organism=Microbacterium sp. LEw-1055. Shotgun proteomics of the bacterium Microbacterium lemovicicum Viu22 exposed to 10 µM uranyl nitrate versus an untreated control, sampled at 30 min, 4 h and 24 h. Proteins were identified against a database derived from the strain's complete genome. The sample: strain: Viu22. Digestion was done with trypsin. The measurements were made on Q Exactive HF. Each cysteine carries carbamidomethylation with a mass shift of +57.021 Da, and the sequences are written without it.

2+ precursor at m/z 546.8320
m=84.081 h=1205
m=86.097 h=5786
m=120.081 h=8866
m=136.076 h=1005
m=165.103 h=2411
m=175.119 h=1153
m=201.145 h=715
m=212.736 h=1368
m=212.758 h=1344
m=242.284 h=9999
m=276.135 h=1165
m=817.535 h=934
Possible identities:
- FQVIAFLVR (prob. 0.90)
Formula: C54H85N13O11 | Monoisotopic mass: 1091.6492 Da | Precursor error: +0.3 ppm | Bonds covered: 2 of 8 | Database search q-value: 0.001 | Measured neutral mass: 1091.649 Da
Marked peaks: immonium L/I (86.097) | immonium F (120.081) | y1 (175.119) | b2 (276.135) | y7 (817.535)